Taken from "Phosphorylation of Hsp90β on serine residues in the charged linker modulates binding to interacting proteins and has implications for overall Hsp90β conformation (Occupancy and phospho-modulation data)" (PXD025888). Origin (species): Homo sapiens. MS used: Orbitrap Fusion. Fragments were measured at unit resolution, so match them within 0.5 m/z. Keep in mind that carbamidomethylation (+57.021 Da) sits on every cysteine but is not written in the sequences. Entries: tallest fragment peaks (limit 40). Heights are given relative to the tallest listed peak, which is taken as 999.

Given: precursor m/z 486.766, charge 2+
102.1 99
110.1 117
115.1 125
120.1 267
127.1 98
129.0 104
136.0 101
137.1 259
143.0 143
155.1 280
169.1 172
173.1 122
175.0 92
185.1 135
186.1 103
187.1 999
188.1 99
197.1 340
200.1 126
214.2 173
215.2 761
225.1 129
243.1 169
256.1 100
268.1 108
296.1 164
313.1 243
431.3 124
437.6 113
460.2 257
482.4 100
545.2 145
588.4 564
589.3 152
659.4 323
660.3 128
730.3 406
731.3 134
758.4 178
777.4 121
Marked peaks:
155.1  y1
256.1  y2
313.1  y3
460.2  y4
588.4  y6
659.4  y7
730.3  y8
243.1  b2
137.1  y1-H2O
225.1  b2-H2O
102.1  a1
215.2  a2
296.1  b3-H2O or y3-NH3
120.1  imm. F
589.3  y6 iso1
731.3  y8 iso1
Possible peptides: {"ELAAGAFGTK[Label:13C(6)15N(2)]": "99%"}
Share of listed intensity explained: 51% | Bonds covered: 7 of 9 | Protein's organism: Homo sapiens | Order not fixed by the main ion series: E1-L2, G5-A6